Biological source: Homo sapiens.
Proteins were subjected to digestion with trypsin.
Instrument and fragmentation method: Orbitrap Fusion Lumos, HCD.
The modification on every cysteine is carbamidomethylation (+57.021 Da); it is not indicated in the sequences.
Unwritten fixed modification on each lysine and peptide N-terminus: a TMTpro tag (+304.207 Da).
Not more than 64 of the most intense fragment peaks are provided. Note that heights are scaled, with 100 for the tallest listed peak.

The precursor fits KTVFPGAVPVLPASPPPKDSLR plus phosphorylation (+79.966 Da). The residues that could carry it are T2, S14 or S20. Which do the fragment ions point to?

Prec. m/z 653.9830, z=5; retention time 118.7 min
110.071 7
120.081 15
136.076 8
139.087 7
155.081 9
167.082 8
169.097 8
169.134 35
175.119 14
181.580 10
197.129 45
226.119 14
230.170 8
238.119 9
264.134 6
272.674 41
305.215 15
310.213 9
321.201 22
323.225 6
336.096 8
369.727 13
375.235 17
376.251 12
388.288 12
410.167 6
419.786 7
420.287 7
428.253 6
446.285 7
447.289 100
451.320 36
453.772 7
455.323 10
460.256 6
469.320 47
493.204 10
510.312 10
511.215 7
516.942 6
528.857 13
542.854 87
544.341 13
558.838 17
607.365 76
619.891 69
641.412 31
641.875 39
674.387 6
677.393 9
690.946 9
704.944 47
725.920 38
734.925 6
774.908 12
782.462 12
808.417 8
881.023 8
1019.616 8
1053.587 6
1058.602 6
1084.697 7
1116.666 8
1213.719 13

Placement on S14 fits y3 at 375.235, y7^2+ at 558.838 and y8^2+ at 607.365; placement on S20 does not. With the modification on S14 there is a fit to b3^2+ at 469.320, b4^2+ at 542.854 and b6^2+ at 619.891; with it on T2 there is not. The answer is S14, corresponding to KTVFPGAVPVLPAS[Phospho]PPPKDSLR.

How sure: almost certain, 99%
Assigned peaks: 120.081 imm(F), 155.081 int. PG, 169.097 int. PA, 169.134 int. VP-28, 175.119 y1, 197.129 int. VP, 226.119 int. PGA, 305.215 intact tag, 310.213 int. PVL, 336.096 int. PAS[Phospho], 375.235 y3, 419.786 b2^2+, 420.287 b2^2+ 13C, 469.320 b3^2+, 510.312 y6^2+, 516.942 y11^3+, 542.854 b4^2+, 558.838 y7^2+, 607.365 y8^2+, 619.891 b6^2+, 641.875 y9-98^2+, 677.393 y10-98^2+, 704.944 b8^2+, 725.920 y11-98^2+, 774.908 y11^2+, 782.462 y12-98^2+, 1019.616 y6, 1084.697 b4, 1116.666 y7, 1213.719 y8